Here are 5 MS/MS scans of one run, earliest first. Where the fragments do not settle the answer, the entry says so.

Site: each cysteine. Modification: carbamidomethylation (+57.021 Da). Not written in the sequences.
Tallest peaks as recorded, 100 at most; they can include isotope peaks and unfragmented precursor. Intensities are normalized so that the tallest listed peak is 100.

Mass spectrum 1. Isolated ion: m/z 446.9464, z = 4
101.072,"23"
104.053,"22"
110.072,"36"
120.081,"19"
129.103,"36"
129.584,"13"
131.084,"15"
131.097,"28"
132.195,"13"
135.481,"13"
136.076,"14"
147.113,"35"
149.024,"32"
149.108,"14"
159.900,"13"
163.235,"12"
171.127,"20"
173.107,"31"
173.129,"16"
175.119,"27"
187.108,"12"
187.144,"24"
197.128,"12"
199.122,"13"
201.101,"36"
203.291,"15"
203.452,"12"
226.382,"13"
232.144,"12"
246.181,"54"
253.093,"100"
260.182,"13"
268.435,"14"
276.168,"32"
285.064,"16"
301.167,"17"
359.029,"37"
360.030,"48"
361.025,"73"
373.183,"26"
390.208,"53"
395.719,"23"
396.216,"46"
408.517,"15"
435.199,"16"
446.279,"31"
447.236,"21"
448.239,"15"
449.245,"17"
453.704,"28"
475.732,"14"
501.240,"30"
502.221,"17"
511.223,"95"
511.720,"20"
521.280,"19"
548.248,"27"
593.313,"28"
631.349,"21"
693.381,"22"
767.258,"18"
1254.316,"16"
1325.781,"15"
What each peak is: 101.072 = immonium Q, 104.053 = immonium M, 110.072 = immonium H, 129.584 = y2-H2O++, 175.119 = y1, 253.093 = b2, 276.168 = y2, 373.183 = y3-NH3, 390.208 = y3, 435.199 = b4-H2O, 453.704 = b9++, 501.240 = y4-NH3, 502.221 = b10-H2O++, 511.223 = b10++, 511.720 = b10++ iso1
Possible peptides:
#1 DHTVSATHGDMDQNTR: probable, 90%
Modifications: none
Molecular formula: C69H109N25O29S
Order taken from the database: D1-H2, T3-G9, M11-Q13

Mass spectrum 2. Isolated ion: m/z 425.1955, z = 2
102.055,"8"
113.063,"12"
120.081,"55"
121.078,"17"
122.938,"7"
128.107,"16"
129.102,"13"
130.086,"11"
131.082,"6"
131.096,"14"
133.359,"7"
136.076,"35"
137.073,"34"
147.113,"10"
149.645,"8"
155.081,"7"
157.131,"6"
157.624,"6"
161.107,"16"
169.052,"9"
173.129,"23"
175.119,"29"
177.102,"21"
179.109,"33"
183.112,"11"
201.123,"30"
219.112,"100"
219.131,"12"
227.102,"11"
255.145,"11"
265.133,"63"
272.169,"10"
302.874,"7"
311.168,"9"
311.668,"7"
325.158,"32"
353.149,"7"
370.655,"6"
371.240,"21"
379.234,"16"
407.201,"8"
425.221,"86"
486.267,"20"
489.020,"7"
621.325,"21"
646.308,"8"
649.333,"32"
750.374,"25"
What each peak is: no ion series assigned
Possible peptides: not identified

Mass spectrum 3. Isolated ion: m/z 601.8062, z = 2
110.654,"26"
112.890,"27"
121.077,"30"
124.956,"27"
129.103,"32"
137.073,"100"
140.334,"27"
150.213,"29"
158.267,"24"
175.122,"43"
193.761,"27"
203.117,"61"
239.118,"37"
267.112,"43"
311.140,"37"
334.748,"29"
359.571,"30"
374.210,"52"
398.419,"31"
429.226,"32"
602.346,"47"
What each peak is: no ion series assigned
Possible peptides: none found

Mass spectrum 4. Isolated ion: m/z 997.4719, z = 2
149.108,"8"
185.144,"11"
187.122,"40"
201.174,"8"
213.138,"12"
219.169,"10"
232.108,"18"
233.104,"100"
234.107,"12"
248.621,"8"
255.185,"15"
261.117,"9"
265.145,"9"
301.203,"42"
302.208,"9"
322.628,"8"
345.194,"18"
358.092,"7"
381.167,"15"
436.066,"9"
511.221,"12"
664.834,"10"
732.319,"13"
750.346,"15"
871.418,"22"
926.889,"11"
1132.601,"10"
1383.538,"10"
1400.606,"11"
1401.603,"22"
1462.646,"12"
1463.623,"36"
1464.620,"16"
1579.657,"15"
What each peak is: no ion series assigned
Possible peptides: not identified

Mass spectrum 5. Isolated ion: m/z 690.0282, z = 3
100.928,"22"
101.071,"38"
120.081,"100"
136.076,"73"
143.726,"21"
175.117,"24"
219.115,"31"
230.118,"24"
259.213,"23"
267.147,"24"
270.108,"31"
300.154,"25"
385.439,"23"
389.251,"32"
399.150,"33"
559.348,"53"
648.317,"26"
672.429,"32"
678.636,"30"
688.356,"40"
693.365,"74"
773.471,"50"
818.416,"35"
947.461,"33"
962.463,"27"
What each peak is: 101.071 = immonium Q, 120.081 = immonium F, 270.108 = PGD internal, 300.154 = IGE internal, 399.150 = PGDE internal, 559.348 = y5, 672.429 = y6, 688.356 = y13++, 693.365 = b6, 773.471 = y7, 962.463 = b9
Possible peptides:
#1 DPQRPVPGDEGFTIGELLK: probable, 90%
Modifications: none
Molecular formula: C92H146N24O30
Order taken from the database: D1-V6, P7-D9, E10-F12, G15-K19

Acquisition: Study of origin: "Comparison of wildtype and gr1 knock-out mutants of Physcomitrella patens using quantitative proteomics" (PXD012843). The sample was obtained from Physcomitrium patens. Sample details: material: protonema; treatment: high light; time: 1 h; mixed genotypes: wild type background (plastid roGFP2 sensor line) and gr1 knockout. Cleavage enzyme: trypsin. Mass spectrometer: Q Exactive. Fragmentation method: HCD.